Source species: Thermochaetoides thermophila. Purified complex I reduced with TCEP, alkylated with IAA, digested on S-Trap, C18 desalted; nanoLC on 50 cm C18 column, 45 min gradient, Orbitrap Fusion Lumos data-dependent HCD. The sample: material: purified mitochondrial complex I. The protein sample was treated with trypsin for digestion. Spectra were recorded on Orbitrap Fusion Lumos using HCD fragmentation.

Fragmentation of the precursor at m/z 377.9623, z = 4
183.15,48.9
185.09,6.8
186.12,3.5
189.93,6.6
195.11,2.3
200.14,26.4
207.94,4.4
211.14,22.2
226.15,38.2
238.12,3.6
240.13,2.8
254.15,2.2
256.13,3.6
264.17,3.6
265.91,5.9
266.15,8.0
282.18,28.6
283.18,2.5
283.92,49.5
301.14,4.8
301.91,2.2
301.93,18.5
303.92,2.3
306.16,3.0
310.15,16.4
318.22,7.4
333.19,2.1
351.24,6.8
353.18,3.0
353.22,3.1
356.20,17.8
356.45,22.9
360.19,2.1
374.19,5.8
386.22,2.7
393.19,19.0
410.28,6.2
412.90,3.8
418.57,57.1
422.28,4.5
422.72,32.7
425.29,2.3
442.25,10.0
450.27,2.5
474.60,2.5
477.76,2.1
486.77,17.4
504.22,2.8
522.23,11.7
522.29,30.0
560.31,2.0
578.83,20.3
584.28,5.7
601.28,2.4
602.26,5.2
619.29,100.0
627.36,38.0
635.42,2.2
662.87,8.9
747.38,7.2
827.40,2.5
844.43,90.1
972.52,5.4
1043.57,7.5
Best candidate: SPAPIAKPKPESMR
Chance of being right: 0.99
Modified residues: none
Calculated monoisotopic mass: 1507.8181 Da
Protein: Adenylyl cyclase-associated protein (CTHT_0034130, G0S645)
Residues: 360-373
Peaks accounted for:
183.15,48.9 internal-PI-CO
185.09,6.8 b(2)
186.12,3.5 ?
189.93,6.6 ?
195.11,2.3 ?
200.14,26.4 internal-AK
207.94,4.4 ?
211.14,22.2 internal-PI
226.15,38.2 internal-KP
238.12,3.6 b(3)-H2O
240.13,2.8 ?
254.15,2.2 ?
256.13,3.6 b(3)
264.17,3.6 ?
265.91,5.9 ?
266.15,8.0 internal-PAP
282.18,28.6 internal-API
283.18,2.5 ?
283.92,49.5 ?
301.14,4.8 y(5)-H2O++
301.91,2.2 ?
301.93,18.5 ?
303.92,2.3 ?
306.16,3.0 y(2)
310.15,16.4 y(5)++
318.22,7.4 ?
333.19,2.1 ?
351.24,6.8 ?
353.18,3.0 b(4)
353.22,3.1 internal-APIA
356.20,17.8 y(13)++++
356.45,22.9 y(13)++++ isotope
360.19,2.1 ?
374.19,5.8 y(6)++
386.22,2.7 y(10)+++
393.19,19.0 y(3)
410.28,6.2 internal-PIAK
412.90,3.8 ?
418.57,57.1 y(11)+++
422.28,4.5 ?
422.72,32.7 y(7)++
425.29,2.3 internal-AKPK
442.25,10.0 y(12)+++
450.27,2.5 internal-PAPIA
474.60,2.5 y(13)+++
477.76,2.1 y(8)-H2O++
486.77,17.4 y(8)++
504.22,2.8 y(4)-H2O
522.23,11.7 y(4)
522.29,30.0 y(9)++
560.31,2.0 ?
578.83,20.3 y(10)++
584.28,5.7 ?
601.28,2.4 y(5)-H2O
602.26,5.2 y(5)-NH3
619.29,100.0 y(5)
627.36,38.0 y(11)++
635.42,2.2 internal-PIAKPK
662.87,8.9 y(12)++
747.38,7.2 y(6)
827.40,2.5 y(7)-NH3
844.43,90.1 y(7)
972.52,5.4 y(8)
1043.57,7.5 y(9)